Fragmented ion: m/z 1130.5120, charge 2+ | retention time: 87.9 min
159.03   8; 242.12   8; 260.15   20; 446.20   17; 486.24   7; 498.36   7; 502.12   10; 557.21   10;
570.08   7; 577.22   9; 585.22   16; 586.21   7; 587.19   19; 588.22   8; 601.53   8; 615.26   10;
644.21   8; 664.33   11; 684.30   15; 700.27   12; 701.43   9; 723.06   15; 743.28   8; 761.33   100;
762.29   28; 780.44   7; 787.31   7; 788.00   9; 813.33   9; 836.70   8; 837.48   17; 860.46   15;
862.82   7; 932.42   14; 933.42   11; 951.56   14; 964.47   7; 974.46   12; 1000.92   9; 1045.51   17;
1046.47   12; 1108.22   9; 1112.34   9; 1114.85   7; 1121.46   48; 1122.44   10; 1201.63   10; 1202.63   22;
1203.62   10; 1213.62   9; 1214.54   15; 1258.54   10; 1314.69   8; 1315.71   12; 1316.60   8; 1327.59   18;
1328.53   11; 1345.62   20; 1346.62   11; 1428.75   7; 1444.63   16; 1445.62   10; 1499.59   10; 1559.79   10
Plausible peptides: {"TASFEC(+47.98)EVSHFNVPSMWLK": 0.85}
Modifications: trioxidation on C6
Chemical formula: C100H146N24O32S2
Calculated mass: 2258.9976 Da
Precursor error: +5.2 ppm
Matched intensity: 46%
Cleavages seen: 12 of 18
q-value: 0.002
Protein's organism: Homo sapiens
Peak annotations:
* 159.03 = imm(W)
* 242.12 = b3-H2O or y2-H2O
* 260.15 = y2 or b3
* 446.20 = y3
* 570.08 = b10++
* 577.22 = y4
* 644.21 = b11++
* 664.33 = y5
* 723.06 = y12++
* 743.28 = y6-H2O
* 761.33 = y6
* 762.29 = y6 13C
* 787.31 = y13++
* 860.46 = y7
* 862.82 = y14++
* 974.46 = y8
* 1000.92 = y16++ or b17++
* 1258.54 = y10
* 1327.59 = y11-H2O
* 1328.53 = y11-H2O 13C
* 1345.62 = y11
* 1346.62 = y11 13C
* 1444.63 = y12
* 1445.62 = y12 13C
* 1499.59 = b13

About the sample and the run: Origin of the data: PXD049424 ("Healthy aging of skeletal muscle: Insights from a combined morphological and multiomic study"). The sample was sourced from Homo sapiens. The sample: material: skeletal muscle biopsy; clinical group: healthy (no neuromuscular disorder); extract: whole tissue protein lysate, tryptic digest. Enzyme: trypsin. The peptide ions were fragmented by HCD; the mass spectrometer was Orbitrap Fusion Lumos. The fragment scans are low resolution (about ±0.5 m/z).